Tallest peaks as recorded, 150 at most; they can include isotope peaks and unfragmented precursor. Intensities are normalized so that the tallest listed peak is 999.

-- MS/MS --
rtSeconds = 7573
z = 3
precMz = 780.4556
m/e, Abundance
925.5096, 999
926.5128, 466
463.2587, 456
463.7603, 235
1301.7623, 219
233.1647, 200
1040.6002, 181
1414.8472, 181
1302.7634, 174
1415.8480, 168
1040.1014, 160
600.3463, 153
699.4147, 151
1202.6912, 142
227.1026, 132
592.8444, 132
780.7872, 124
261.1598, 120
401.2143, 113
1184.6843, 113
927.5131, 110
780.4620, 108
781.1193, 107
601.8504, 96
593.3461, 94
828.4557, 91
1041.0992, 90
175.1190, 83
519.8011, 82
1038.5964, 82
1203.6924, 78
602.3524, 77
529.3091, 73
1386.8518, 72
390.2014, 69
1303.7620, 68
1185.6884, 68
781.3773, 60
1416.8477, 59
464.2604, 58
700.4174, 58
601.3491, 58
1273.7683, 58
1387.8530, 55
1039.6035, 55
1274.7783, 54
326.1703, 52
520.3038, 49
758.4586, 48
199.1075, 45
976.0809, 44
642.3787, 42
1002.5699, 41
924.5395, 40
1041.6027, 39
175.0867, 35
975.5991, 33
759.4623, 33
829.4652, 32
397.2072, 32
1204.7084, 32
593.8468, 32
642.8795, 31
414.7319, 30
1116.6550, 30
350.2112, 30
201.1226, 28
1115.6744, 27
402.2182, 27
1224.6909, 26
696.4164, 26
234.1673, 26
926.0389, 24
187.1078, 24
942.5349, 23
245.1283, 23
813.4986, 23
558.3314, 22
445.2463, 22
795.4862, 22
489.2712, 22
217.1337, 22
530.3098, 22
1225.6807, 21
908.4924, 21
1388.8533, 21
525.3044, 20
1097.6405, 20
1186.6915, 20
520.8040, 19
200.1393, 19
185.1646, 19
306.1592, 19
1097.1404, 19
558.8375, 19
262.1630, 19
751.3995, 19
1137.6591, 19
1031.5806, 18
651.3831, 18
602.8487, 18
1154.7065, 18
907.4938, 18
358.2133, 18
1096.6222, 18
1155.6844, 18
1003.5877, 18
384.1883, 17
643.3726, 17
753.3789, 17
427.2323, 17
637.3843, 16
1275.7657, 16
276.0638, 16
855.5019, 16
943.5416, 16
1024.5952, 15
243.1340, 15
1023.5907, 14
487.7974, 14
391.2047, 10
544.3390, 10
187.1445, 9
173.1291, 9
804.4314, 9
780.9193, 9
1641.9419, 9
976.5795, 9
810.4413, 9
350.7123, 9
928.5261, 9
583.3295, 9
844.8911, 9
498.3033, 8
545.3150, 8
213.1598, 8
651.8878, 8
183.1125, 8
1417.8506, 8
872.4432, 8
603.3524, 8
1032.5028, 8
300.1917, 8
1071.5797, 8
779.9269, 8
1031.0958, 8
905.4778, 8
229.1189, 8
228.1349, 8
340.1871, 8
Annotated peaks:
175.12	y1+
401.21	y3+
529.31	y4+
600.35	y5+
699.41	y6+
350.21	y6++
828.46	y7+
414.73	y7++
925.51	y8+
463.26	y8++
1038.60	y9+
519.80	y9++
1137.66	y10+
1224.69	y11+
926.04	y16++
1040.10	y18++
261.16	b2+
390.20	b3+
489.27	b4+
758.46	b6+
855.50	b7+
1002.57	b8+
558.33	b9++
1202.69	b10+
601.85	b10++
1301.76	b11+
651.38	b11++
1414.85	b12+
384.19	y3-NH3+
810.44	y7-H2O+
907.49	y8-H2O+
1031.10	y18-H2O++
1031.58	y18-NH3++
1184.68	b10-H2O+
592.84	b10-H2O++
642.38	b11-H2O++
233.16	a2+
1273.77	a11+
1386.85	a12+
173.13	int(IS-CO)
183.11	int(IS-H2O)
185.16	int(VL-CO)
187.11	int(SV)
199.11	int(PE-CO)
200.14	int(AK)
201.12	int(IS)
213.16	int(VL)
217.13	int(PF-CO)
227.10	int(PE)
229.12	int(EV)
243.13	int(LE)
245.13	int(PF)
300.19	int(ISV)
326.17	int(PEV)
340.19	int(LPE)
358.21	int(PFI)
397.21	int(PEVA)
445.25	int(PFIS)
498.30	int(EVLR)
525.30	int(PEVAK)
234.17	a2+ iso1
262.16	b2+ iso1
350.71	y6++ iso1
391.20	b3+ iso1
402.22	y3+ iso1
463.76	y8++ iso1
464.26	y8++ iso2
520.30	y9++ iso1
520.80	y9++ iso2
530.31	y4+ iso1
558.84	b9++ iso1
593.35	b10-H2O++ iso1
593.85	b10-H2O++ iso2
601.35	y5+ iso1
602.35	b10++ iso1
602.85	b10++ iso2
603.35	b10++ iso3
642.88	b11-H2O++ iso1
651.89	b11++ iso1
700.42	y6+ iso1
759.46	b6+ iso1
829.47	y7+ iso1
926.51	y8+ iso1
927.51	y8+ iso2
1039.60	y9+ iso1
1040.60	y18++ iso1
1041.10	y18++ iso2
1041.60	y18++ iso3
1185.69	b10-H2O+ iso1
1186.69	b10-H2O+ iso2
1203.69	b10+ iso1
1274.78	a11+ iso1
1302.76	b11+ iso1
1303.76	b11+ iso2
1387.85	a12+ iso1
1388.85	a12+ iso2
1415.85	b12+ iso1
1416.85	b12+ iso2
1417.85	b12+ iso3
Interpretation: FLEVLRPFISVLPEVAKPER - very high, 99%
PTMs: none | Chemical formula: C111H179N27O28 | Calculated mass: 2338.3413 Da | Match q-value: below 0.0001 | Residues whose order the peaks leave open: F1-L2, L5-R6, P18-E19

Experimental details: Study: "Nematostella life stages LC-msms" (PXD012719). The specimen is from Nematostella vectensis. The protein sample was treated with trypsin for digestion. MS instrument: Q Exactive | fragmentation: HCD.